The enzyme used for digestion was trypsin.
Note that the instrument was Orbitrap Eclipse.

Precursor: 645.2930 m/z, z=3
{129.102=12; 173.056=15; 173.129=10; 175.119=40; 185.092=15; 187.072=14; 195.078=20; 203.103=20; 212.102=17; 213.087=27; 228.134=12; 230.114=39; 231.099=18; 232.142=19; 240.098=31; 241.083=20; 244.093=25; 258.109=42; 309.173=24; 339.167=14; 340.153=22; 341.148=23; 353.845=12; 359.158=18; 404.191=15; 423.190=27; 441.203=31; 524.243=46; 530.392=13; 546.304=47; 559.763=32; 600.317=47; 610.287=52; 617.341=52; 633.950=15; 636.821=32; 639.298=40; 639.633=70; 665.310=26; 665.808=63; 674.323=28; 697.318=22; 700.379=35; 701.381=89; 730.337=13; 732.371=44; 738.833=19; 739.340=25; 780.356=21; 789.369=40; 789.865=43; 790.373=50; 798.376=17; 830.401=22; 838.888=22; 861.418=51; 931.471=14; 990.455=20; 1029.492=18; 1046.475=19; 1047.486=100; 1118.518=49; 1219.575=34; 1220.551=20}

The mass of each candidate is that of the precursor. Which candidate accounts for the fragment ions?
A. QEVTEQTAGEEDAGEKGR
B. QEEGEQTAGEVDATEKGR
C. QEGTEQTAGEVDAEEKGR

Best fit: A
The counts of b and y ions that match are 19 for A, 4 for B and 4 for C.

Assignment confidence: 0.90
Peak annotations: y(1) = 175.119, y(2) = 232.142, y(5) = 546.304, y(6) = 617.341, y(6) 2+ = 309.173, y(7) = 732.371, y(8) = 861.418, y(9) = 990.455, y(10) = 1047.486, y(10) 2+ = 524.243, y(11) = 1118.518, y(11) 2+ = 559.763, y(12) = 1219.575, y(12) 2+ = 610.287, y(13) 2+ = 674.323, y(14) 2+ = 738.833, y(15) 2+ = 789.369, y(16) 2+ = 838.888, b(2) = 258.109, y(6)-NH3 = 600.317, y(13)-H2O 2+ = 665.310, y(13)-NH3 2+ = 665.808, y(14)-NH3 2+ = 730.337, y(15)-H2O 2+ = 780.356, y(16)-NH3 2+ = 830.401, b(2)-H2O = 240.098, b(2)-NH3 = 241.083, b(3)-H2O = 339.167, b(3)-NH3 = 340.153, b(4)-NH3 = 441.203, b(6)-H2O = 697.318, b(7)-H2O = 798.376, a(2) = 230.114, p-H2O 3+ = 639.298, p-NH3 3+ = 639.633, int GE = 187.072, int TE-CO = 203.103, int TE-H2O = 213.087, int TE = 231.099, int DAG = 244.093, int TEQ-H2O = 341.148, int TEQ = 359.158, y(14) 2+ isotope = 739.340, y(15) 2+ isotope = 789.865, y(15) 2+ 2nd isotope = 790.373